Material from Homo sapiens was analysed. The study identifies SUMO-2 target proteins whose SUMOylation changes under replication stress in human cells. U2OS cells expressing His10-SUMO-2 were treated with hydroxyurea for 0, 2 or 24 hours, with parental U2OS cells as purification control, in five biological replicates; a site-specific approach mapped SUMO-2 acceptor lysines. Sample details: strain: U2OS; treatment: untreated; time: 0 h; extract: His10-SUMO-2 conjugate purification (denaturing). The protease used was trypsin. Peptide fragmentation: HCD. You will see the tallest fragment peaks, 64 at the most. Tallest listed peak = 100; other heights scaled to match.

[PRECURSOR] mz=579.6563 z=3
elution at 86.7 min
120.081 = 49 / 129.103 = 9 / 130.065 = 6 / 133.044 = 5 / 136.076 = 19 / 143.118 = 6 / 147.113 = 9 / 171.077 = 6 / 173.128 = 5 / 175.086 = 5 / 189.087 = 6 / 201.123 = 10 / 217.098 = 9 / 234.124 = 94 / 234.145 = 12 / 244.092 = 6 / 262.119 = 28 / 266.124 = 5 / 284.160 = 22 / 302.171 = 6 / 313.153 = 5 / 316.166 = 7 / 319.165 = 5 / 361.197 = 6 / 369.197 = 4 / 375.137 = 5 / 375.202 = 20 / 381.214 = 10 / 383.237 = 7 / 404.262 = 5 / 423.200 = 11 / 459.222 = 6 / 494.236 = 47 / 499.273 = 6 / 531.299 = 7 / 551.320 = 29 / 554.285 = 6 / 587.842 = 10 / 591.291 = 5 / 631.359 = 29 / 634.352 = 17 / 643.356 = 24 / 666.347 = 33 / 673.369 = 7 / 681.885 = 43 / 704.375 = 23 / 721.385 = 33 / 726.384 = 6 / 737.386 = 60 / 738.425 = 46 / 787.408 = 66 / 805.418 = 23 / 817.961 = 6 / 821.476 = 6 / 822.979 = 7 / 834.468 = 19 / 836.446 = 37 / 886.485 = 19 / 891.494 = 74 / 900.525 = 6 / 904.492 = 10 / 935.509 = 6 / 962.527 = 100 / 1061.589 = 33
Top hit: NFLTSLVAGLSTERTK (99%)
Monoisotopic mass: 1735.9468 Da | Precursor mass error: +0.1 ppm | Explained intensity: 61% | Source protein: E3 ubiquitin-protein ligase listerin (LTN1, O94822) | Protein positions: 384-399 | Order not fixed by the main ion series: N1-F2, T12-E13, R14-T15
Marked peaks:
120.081: Imm-F
129.103: y1-H2O
147.113: y1
171.077: int(TS-H2O)
173.128: int(SL-CO)
189.087: int(TS)
201.123: int(SL)
234.124: a2
262.119: b2
284.160: int(LTS-H2O)
302.171: int(LTS)
361.197: y6++
375.202: b3
404.262: y3
459.222: b4-NH3
531.299: y10++
587.842: y11++
631.359: y12++
634.352: y5
673.369: y13-NH3++
681.885: y13++
721.385: y6
738.425: y14++
787.408: b15-NH3++
834.468: y7
891.494: y8
962.527: y9
1061.589: y10